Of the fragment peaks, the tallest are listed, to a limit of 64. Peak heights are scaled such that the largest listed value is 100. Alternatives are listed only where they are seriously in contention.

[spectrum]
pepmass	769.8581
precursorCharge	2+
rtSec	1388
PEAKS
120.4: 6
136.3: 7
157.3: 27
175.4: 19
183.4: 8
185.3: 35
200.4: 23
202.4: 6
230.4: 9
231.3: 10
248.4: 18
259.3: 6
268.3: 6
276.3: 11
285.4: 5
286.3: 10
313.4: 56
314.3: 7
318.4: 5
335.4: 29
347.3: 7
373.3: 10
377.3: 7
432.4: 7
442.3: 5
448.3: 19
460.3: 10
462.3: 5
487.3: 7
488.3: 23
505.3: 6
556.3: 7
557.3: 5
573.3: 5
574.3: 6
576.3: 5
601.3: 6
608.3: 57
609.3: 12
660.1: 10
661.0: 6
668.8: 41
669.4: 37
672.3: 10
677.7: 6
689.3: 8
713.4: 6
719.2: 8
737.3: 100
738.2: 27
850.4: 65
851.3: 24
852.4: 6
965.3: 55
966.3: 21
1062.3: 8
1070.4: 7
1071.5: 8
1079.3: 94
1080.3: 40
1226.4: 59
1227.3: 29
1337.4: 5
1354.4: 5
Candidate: IAQFNDIEC(+57.02)LC(+57.02)R
How sure: almost certain, 99%
Mods: carbamidomethylation on C9 and carbamidomethylation on C11; Molecular formula: C64H103N19O21S2; Theoretical neutral mass: 1537.7017 Da; Precursor mass error: -0.1 ppm; Intensity explained: 70%; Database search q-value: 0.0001; Observed mass: 1537.702 Da; Residues whose order the peaks leave open: none
Peak annotations:
| m/z | ion |
|---|---|
| 737.3 | y5 |
| 1079.3 | y8 |
| 850.4 | y6 |
| 1226.4 | y9 |
| 608.3 | y4 |
| 313.4 | b3 |
| 965.3 | y7 |
| 1080.3 | y8 13C |
| 185.3 | b2 |
| 1227.3 | y9 13C |
| 335.4 | y2 |
| 157.3 | a2 or y1-H2O |
| 738.2 | y5 13C |
| 851.3 | y6 13C |
| 966.3 | y7 13C |
| 175.4 | y1 |
| 448.3 | y3 |
| 609.3 | y4 13C |
| 672.3 | b6-NH3 |
| 460.3 | b4 |
| 719.2 | y5-H2O |
| 689.3 | b6 |
| 556.3 | b5-H2O |
| 432.4 | a4 |
| 713.4 | y11 2+ |
| 574.3 | b5 |
| 285.4 | a3 |
| 442.3 | b4-H2O |

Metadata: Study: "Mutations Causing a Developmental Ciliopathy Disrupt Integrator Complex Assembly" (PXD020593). The study covers Drosophila melanogaster and Homo sapiens. The study identifies INTS13 germline variants in families with an oral-facial-digital ciliopathy and tests how they affect Integrator complex assembly. These runs are affinity pull-downs from nuclear extracts of S2 cells expressing tagged wild-type INTS13, the two patient-derived INTS13 variants, or INTS15, compared with control pull-downs, to identify co-purifying Integrator subunits. Nuclear extracts, anti-FLAG agarose immunoprecipitation, S-Trap digestion with trypsin; nanoLC-MS/MS on C18 PepMap column, Orbitrap Fusion, positive mode top-speed DDA with ion-trap CID MS/MS, label free. The sample: strain: S2. Enzyme: trypsin. Acquisition instrument: Orbitrap Fusion. MS2 resolution: low (0.5 m/z tolerance).